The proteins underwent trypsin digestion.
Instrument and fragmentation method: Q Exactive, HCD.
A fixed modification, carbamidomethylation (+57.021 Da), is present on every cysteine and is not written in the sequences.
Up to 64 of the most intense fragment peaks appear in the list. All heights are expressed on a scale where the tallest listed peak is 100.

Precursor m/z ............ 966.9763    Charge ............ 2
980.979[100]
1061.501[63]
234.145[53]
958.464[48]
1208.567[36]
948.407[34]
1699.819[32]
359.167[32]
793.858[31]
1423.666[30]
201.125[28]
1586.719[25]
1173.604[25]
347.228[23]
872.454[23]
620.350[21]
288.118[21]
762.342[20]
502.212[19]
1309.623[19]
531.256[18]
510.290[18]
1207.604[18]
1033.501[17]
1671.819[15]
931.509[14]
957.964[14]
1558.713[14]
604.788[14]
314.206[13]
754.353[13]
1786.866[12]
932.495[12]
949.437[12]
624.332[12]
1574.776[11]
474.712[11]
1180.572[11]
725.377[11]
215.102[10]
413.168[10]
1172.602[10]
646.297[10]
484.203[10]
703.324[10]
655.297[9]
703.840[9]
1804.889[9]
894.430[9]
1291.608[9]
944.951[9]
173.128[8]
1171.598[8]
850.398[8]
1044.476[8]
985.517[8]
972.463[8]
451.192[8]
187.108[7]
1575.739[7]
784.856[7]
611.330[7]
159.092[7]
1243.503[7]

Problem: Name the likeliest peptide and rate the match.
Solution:
- RSDGSGTTWIFTNYLSK, almost certain, 99%

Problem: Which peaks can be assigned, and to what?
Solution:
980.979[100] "?"
1061.501[63] "b10"
234.145[53] "y2"
958.464[48] "parent-17^2"
1208.567[36] "b11"
948.407[34] "b9"
1699.819[32] "b15"
359.167[32] "b3"
793.858[31] "b14^2"
1423.666[30] "b13"
201.125[28] "internal-LS"
1586.719[25] "b14"
1173.604[25] "?"
347.228[23] "y3"
872.454[23] "y7"
620.350[21] "?"
288.118[21] "?"
762.342[20] "b8"
502.212[19] "?"
1309.623[19] "b12"
531.256[18] "b10^2"
510.290[18] "y4"
1207.604[18] "?"
1033.501[17] "a10"
1671.819[15] "y15-18"
931.509[14] "?"
957.964[14] "parent-18^2"
1558.713[14] "?"
604.788[14] "b11^2"
314.206[13] "?"
754.353[13] "?"
1786.866[12] "b16"
932.495[12] "?"
949.437[12] "?"
624.332[12] "y5"
1574.776[11] "y14"
474.712[11] "b9^2"
1180.572[11] "a11"
725.377[11] "y6"
215.102[10] "?"
413.168[10] "?"
1172.602[10] "y9 iso1"
646.297[10] "b12-18^2"
484.203[10] "?"
703.324[10] "b13-18^2"
655.297[9] "?"
703.840[9] "?"
1804.889[9] "?"
894.430[9] "?"
1291.608[9] "b12-18"
944.951[9] "?"
173.128[8] "internal-LS-28"
1171.598[8] "y9"
850.398[8] "b15^2"
1044.476[8] "b10-17"
985.517[8] "y8"
972.463[8] "?"
451.192[8] "?"
187.108[7] "?"
1575.739[7] "?"
784.856[7] "b14-18^2"
611.330[7] "?"
159.092[7] "immonium W"
1243.503[7] "?"

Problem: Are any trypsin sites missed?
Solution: The enzyme failed to cut after R1, giving a count of 1.

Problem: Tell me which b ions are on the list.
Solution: b3, b8, b9, b10, b11, b12, b13, b14, b15 and b16.

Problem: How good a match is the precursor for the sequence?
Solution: Calculated m/z: 966.9761; error: +0.2 ppm.

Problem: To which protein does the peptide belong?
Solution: Phosphate-binding protein (pstS, O67815), residues 156 to 172.